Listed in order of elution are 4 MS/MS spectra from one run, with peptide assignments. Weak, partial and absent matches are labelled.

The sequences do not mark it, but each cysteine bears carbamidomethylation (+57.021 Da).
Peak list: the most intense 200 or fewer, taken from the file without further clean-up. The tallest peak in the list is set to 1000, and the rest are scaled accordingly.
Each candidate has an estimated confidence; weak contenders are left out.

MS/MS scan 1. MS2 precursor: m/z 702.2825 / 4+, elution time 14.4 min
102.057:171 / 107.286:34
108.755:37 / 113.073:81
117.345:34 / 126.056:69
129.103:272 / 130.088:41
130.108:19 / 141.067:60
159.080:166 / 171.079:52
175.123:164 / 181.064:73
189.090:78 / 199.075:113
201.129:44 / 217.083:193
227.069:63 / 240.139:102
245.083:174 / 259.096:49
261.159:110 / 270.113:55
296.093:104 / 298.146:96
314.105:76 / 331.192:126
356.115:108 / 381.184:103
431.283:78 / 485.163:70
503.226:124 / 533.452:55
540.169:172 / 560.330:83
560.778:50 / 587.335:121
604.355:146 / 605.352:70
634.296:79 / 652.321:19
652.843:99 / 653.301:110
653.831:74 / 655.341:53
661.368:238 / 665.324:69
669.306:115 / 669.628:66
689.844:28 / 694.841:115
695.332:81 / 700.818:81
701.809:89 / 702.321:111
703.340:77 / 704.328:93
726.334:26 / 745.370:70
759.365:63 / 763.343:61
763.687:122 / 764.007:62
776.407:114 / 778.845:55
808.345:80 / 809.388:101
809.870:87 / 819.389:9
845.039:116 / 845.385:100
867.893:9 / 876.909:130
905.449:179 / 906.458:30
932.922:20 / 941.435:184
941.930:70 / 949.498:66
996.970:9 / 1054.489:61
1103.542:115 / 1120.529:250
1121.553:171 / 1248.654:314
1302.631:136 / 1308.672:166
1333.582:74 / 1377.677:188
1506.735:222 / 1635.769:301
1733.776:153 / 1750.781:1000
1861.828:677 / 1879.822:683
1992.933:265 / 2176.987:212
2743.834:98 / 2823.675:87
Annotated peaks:
mz,ion
1750.781,y14+
1879.822,y15+
1861.828,y15-H2O+
1248.654,y10+
1635.769,y13+
1992.933,y16+
1120.529,y9+
661.368,y5+
1506.735,y12+
2176.987,y18-H3PO4+
1377.677,y11+
905.449,y7+
102.057,Imm-E
159.080,b2+
175.123,y1+
1733.776,y14-NH3+
331.192,y5++
776.407,y6+
809.388,y13-H2O++
809.870,y13-NH3++
560.330,y4+
431.283,y3+
759.365,y6-NH3+
1054.489,y17++
141.067,b2-H2O+
270.113,b3-H2O+
560.778,y9++
906.458,y7+ M+1
996.970,y16++
Shortlist:
- ASEDES(ph)DLEDEEEKSQEDTEQKR, more likely than not, 80%
- AS(ph)EDESDLEDEEEKSQEDTEQKR, less likely, 10%
These differ only in where the modification sits.
Protein match: DNA replication licensing factor MCM3 (Mcm3, P25206)
Position in protein: 667-689
Taxon: Mus musculus

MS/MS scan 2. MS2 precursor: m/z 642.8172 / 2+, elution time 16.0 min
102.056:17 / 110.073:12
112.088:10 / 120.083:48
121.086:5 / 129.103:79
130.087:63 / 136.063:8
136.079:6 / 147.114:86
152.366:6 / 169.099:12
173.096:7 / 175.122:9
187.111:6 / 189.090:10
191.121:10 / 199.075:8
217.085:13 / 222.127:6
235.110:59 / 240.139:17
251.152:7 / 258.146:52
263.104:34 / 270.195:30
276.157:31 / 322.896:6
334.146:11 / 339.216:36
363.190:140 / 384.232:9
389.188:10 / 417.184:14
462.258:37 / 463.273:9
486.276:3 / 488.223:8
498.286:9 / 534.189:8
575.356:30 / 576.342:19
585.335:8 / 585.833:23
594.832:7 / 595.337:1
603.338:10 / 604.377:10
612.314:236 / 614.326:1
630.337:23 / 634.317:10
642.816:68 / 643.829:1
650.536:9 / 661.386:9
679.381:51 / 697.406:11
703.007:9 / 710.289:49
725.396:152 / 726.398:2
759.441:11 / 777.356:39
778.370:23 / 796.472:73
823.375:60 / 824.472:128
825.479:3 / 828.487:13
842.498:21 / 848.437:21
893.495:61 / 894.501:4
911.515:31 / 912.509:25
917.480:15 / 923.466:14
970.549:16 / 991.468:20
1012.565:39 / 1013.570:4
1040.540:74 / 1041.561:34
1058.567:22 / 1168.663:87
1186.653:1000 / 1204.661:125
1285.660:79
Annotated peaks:
mz,ion
612.314,b6-H3PO4+
725.396,b7-H3PO4+
363.190,y3+
824.472,b8-H3PO4+
147.114,y1+
129.103,y1-H2O+
1040.540,b10-H3PO4+
642.816,prec++
130.087,y1-NH3+
823.375,b7+
258.146,y2-H2O+
710.289,b6+
462.258,y4+
339.216,b3-H3PO4+
276.157,y2+
270.195,b2+
848.437,y8+
991.468,b9-H2O+
102.056,Imm-E
112.088,Imm-R-NH3
825.479,b8-H3PO4+ M+1
726.398,b7-H3PO4+ M+1
Shortlist:
- RLS(ph)ASDIVSEK, highly likely, 95%
Precursor mass error: +5.9 ppm
Share of listed intensity explained: 37%
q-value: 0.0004
Protein match: Zinc finger, C3H1-type containing (Zfc3h1, B2RT41)
Position in protein: 354-364
Taxon: Mus musculus

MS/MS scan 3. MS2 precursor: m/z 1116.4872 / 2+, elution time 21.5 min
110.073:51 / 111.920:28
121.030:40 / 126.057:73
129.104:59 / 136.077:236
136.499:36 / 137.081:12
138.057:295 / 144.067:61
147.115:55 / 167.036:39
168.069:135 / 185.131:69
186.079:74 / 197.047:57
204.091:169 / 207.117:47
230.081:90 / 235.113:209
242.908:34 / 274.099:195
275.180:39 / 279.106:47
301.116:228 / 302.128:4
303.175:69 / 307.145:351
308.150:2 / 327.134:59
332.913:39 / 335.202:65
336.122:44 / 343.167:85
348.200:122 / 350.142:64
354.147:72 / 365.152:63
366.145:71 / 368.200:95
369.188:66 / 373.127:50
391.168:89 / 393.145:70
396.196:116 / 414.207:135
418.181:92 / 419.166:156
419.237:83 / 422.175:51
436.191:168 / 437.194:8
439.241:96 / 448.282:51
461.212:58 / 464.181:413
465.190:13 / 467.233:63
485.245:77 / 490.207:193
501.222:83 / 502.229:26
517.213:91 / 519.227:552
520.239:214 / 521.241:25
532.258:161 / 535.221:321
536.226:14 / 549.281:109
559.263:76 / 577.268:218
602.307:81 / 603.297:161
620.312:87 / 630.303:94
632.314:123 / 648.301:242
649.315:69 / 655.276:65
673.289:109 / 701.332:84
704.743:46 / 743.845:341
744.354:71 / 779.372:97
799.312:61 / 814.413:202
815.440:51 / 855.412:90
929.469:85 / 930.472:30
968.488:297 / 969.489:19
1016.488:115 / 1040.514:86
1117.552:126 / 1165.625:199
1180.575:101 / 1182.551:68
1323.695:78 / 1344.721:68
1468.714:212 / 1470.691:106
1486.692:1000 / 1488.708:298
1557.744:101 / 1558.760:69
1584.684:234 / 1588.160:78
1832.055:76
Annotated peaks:
mz,ion
1486.692,y14-H3PO4+
519.227,y4+
464.181,b5+
307.145,y2+
743.845,y14-H3PO4++
648.301,b7+
136.077,Imm-Y
1584.684,y14+
577.268,b6+
814.413,y7-H3PO4+
632.314,y5+
1016.488,y9-H3PO4+
1557.744,y15-H3PO4+
779.372,y15-H3PO4++
630.303,b7-H2O+
230.081,b3+
620.312,a7+
701.332,y6-H3PO4+
501.222,y4-H2O+
559.263,y10-H3PO4++
393.145,b4+
1558.760,y15-H3PO4+ M+1
365.152,a4+
799.312,y6+
129.104,y1-H2O+
147.115,y1+
422.175,y3+
336.122,internal GDY
502.229,y4-H2O+ M+1
137.081,Imm-Y M+1
308.150,y2+ M+1
Shortlist:
- GGDYALAPGSQTSDLS(ph)LPDCK, almost certain, 98%
Precursor mass error: +6.5 ppm
Share of listed intensity explained: 40%
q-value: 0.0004

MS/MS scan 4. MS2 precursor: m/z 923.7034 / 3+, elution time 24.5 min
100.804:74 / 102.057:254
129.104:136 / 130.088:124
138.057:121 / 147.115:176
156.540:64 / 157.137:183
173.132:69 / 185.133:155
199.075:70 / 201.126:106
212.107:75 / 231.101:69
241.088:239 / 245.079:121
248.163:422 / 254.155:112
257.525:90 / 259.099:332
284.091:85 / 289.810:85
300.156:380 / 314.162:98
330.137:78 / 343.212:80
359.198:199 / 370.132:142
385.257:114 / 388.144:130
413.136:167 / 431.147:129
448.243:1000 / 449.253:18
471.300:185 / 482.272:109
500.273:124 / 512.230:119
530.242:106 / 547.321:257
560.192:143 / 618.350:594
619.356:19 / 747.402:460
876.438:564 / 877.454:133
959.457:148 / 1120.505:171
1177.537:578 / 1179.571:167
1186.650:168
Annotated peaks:
mz,ion
448.243,y4+
618.350,y6+
1177.537,y11+
876.438,y8+
747.402,y7+
248.163,y2+
300.156,b3+
547.321,y5+
102.057,Imm-E
359.198,y3-H2O+
157.137,a2+
147.115,y1+
1120.505,y10+
185.133,b2+
129.104,y1-H2O+
431.147,internal EEGD
130.088,y1-NH3+
500.273,b5+
245.079,internal DE
482.272,b5-H2O+
201.126,internal IS
231.101,internal ET
619.356,y6+ M+1
Shortlist:
- ALDISLS(ph)S(ph)EEEEEGDEEEAVAETK, more likely than not, 75%
- ALDIS(ph)LS(ph)SEEEEEGDEEEAVAETK, less likely, 10%
- ALDIS(ph)LSS(ph)EEEEEGDEEEAVAETK, less likely, 5%
These differ only in where the modification sits.
Protein match: pre-rRNA 2'-O-ribose RNA methyltransferase FTSJ3 (Ftsj3, Q9DBE9)
Position in protein: 329-352
Taxon: Mus musculus

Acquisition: The analysed material came from Mus musculus. Protease used: trypsin. Instrument of acquisition: Q Exactive HF.